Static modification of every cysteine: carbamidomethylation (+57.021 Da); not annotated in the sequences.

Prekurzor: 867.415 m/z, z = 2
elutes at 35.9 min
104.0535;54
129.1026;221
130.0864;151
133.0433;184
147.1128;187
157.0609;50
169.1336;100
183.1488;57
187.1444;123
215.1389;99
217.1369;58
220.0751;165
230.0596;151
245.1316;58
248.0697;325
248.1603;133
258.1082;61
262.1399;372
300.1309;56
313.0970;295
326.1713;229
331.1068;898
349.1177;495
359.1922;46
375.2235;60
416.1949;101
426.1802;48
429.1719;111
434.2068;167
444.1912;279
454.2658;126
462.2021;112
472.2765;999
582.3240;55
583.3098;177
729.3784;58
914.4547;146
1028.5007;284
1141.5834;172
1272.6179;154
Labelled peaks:
ion	m/z
y1 +K	147.1128
y2 +D	262.1399
y3 +L	375.2235
y4 +P	472.2765
y6 +EQ	729.3784
y8 +GQ	914.4547
y9 +N	1028.5007
y10 +I	1141.5834
y11 +M	1272.6179
b2 +CS	248.0697
b3 +T	349.1177
b4 +I	462.2021
y1-H2O	129.1026
y1-NH3	130.0864
y4-H2O	454.2658
y5-H2O	582.3240
y5-NH3	583.3098
b2-H2O	230.0596
b3-H2O	331.1068
b4-H2O	444.1912
a1	133.0433
a2	220.0751
a4	434.2068
internal TI-CO	187.1444
internal TI	215.1389
internal IM-CO	217.1369
internal IM	245.1316
internal QE	258.1082
internal NGQ	300.1309
internal PLD	326.1713
internal MING	416.1949
internal NGQE	429.1719
imm. M	104.0535
Peptide call: CSTIMINGQEQPLDK - 0.99
Explained intensity: 90% | Bonds covered: 11 of 14 | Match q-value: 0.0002 | Precursor neutral mass: 1732.815 Da

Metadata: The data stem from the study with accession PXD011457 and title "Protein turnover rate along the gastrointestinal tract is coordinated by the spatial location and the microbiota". The origin of the sample is Mus musculus. Sample details: treatment: germ-free. The enzyme used for digestion was trypsin. Fragmentation: HCD.